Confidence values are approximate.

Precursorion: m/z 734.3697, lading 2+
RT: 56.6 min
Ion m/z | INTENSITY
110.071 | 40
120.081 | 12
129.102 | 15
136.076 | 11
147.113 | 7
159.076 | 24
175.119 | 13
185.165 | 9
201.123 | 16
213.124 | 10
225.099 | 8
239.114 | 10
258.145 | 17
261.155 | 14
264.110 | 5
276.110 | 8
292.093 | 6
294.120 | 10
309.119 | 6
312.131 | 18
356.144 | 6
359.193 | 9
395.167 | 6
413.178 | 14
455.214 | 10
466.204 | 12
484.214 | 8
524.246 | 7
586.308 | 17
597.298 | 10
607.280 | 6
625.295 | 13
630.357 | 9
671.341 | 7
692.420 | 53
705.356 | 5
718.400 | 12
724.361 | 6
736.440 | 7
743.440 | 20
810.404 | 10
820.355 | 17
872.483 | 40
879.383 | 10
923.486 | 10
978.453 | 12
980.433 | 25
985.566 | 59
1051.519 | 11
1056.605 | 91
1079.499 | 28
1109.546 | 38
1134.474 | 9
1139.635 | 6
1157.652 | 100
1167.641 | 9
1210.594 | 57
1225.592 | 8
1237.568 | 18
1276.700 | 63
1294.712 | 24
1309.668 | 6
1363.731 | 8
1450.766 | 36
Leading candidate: SAVTGEISHPEEVL (99%)
PTMs: none
Molecular formula: C63H102N16O24
Mass error: -0.3 ppm
Share of listed intensity explained: 23%
Bonds covered: 7 of 13
Precursor neutral mass: 1466.725 Da
Cleavage: one end was not made by the enzyme
Peak labels: 110.071 (immonium H), 159.076 (b2), 258.145 (b3), 356.144 (int(PEE)), 359.193 (b4), 455.214 (int(PEEV)), 586.308 (y5), 705.356 (y6-18), 810.404 (y7), 923.486 (y8), 1109.546 (y10), 1210.594 (y11), 1237.568 (b12), 1309.668 (y12)

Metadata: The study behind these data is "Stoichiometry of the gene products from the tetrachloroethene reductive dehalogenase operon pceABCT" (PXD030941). Peptides were produced with trypsin as the protease. The peptides were measured on Orbitrap Exploris 480.